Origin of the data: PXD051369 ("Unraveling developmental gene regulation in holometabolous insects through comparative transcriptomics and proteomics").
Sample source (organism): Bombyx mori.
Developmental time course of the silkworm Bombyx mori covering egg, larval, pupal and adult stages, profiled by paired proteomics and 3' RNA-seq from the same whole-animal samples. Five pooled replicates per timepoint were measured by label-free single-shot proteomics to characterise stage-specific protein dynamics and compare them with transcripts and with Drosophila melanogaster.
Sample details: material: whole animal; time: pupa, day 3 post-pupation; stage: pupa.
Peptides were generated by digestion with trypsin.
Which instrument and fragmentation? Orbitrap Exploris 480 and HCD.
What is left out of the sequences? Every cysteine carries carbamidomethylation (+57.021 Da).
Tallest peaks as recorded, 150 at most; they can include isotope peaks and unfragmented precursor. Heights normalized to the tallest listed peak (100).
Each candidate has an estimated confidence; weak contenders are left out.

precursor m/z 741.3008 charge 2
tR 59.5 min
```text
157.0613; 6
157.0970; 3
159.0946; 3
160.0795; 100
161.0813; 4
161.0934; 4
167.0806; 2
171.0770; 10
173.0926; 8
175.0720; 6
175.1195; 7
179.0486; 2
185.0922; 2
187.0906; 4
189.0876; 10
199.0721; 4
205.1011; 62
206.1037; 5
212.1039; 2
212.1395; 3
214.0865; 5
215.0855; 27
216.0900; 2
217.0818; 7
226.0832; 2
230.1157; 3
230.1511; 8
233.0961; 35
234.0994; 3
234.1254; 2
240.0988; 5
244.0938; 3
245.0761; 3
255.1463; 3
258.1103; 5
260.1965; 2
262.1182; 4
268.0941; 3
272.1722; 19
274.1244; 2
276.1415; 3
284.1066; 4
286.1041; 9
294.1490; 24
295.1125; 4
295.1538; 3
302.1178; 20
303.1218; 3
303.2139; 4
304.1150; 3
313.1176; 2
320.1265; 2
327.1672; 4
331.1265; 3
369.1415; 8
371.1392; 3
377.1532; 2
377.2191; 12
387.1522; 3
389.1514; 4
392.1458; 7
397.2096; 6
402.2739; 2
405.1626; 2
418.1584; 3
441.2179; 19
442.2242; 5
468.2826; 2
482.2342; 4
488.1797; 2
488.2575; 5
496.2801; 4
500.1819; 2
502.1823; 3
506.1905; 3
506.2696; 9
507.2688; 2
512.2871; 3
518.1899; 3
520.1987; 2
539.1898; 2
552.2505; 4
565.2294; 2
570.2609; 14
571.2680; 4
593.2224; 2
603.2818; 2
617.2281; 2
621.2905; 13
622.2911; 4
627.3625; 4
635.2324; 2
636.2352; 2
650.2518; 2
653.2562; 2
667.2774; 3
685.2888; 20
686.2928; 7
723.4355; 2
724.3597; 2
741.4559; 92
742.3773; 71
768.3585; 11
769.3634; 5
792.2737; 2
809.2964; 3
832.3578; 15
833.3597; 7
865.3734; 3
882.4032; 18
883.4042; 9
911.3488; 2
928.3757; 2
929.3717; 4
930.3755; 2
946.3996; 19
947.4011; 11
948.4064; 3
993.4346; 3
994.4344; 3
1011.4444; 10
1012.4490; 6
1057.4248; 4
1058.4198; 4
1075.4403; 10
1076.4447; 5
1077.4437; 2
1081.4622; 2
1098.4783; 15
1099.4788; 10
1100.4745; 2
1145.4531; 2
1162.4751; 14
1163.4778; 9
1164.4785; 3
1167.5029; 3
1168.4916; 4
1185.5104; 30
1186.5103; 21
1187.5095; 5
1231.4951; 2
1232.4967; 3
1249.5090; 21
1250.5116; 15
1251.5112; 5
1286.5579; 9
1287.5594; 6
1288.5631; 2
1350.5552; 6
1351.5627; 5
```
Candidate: MTSSENFDEFM(+15.99)K
Conf.: 99%
Mods: oxidation on M11
Molecular formula: C62H92N14O24S2
Precursor error: +1.4 ppm
Intensity explained: 61%
Backbone bonds with an ion: 10 of 11
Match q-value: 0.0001
Protein match: Fatty acid-binding protein, muscle (BmFABP1, Q2QEH2)
Residues: 10-21
Organism: Bombyx mori
Neutral mass: 1480.587 Da
Order taken from the database: M11-K12
Annotated peaks: y2 = 294.15 | y3 = 441.22 | y4 = 570.26 | y5 = 685.29 | y6 = 832.36 | y7 = 946.40 | y8 = 1075.44 | y9 = 1162.48 | y10 = 1249.51 | y11 = 1350.56 | b2 = 233.10 | b3 = 320.13 | b6 = 650.25 | y2-CH4SO = 230.15 | y3-CH4SO = 377.22 | y4-H2O = 552.25 | y5-CH4SO = 621.29 | y5-H2O = 667.28 | y6-CH4SO = 768.36 | y7-CH4SO = 882.40 | y7-NH3 = 929.37 | y8-CH4SO = 1011.44 | y8-H2O = 1057.42 | y9-CH4SO = 1098.48 | y9-NH3 = 1145.45 | y10-CH4SO = 1185.51 | y10-H2O = 1231.50 | y11-CH4SO = 1286.56 | b2-H2O = 215.09 | b3-H2O = 302.12 | b4-H2O = 389.15 | b5-H2O = 518.19 | a2 = 205.10 | int. SS-H2O = 157.06 | int. TS-CO = 161.09 | int. TS-H2O = 171.08 | int. SS = 175.07 | int. TS = 189.09 | int. SE-H2O = 199.07 | int. SE = 217.08 | int. EN-H2O = 226.08 | int. NF-CO = 234.13 | int. EN = 244.09 | int. DE = 245.08 | int. NF = 262.12 | int. SSE-H2O = 286.10 | int. FM(+15.99) = 295.11 | int. SSE = 304.12 | int. SEN-H2O = 313.12 | int. SEN = 331.13 | int. FDE = 392.15 | int. TSSE = 405.16 | int. SSEN = 418.16 | int. ENFD = 506.19 | a2 isotope = 206.10 | b2-H2O isotope = 216.09 | b2 isotope = 234.10 | y2 isotope = 295.15 | b3-H2O isotope = 303.12 | y3 isotope = 442.22 | y4 isotope = 571.27 | y5-CH4SO isotope = 622.29 | y5 isotope = 686.29 | y6-CH4SO isotope = 769.36 | y6 isotope = 833.36 | y7-CH4SO isotope = 883.40 | y7-NH3 isotope = 930.38 | y7 isotope = 947.40 | y7 2nd isotope = 948.41 | y8-CH4SO isotope = 1012.45 | y8-H2O isotope = 1058.42 | y8 isotope = 1076.44 | y8 2nd isotope = 1077.44 | y9-CH4SO isotope = 1099.48 | y9-CH4SO 2nd isotope = 1100.47 | y9 isotope = 1163.48 | y9 2nd isotope = 1164.48 | y10-CH4SO isotope = 1186.51 | y10-CH4SO 2nd isotope = 1187.51 | y10-H2O isotope = 1232.50 | y10 isotope = 1250.51 | y10 2nd isotope = 1251.51 | y11-CH4SO isotope = 1287.56 | y11-CH4SO 2nd isotope = 1288.56 | y11 isotope = 1351.56